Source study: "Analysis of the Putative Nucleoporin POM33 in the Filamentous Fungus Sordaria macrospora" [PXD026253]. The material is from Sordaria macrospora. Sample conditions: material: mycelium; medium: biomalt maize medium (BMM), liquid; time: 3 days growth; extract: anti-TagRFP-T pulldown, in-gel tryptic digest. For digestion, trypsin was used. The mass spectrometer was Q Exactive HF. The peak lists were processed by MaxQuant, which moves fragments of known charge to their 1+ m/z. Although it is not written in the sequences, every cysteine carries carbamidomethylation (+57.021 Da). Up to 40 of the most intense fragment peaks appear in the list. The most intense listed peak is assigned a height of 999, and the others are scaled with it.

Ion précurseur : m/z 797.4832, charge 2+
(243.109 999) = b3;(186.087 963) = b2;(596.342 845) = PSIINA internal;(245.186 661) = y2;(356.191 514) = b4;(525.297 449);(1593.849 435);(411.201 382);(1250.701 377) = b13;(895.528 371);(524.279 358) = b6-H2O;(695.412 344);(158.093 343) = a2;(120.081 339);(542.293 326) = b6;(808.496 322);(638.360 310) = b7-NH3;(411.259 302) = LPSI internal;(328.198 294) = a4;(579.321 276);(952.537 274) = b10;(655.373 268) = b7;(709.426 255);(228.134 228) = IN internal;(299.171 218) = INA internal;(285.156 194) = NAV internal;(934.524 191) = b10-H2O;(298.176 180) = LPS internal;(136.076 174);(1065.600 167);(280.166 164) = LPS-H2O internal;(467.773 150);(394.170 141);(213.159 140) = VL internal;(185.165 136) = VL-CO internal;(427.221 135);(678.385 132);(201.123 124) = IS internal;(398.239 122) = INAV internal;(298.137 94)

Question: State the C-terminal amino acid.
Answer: Leucine or isoleucine, i.e. L/I.

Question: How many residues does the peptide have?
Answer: 16 residues.

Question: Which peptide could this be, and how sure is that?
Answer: NAGISVLPSIINAVIL (confidence 99%)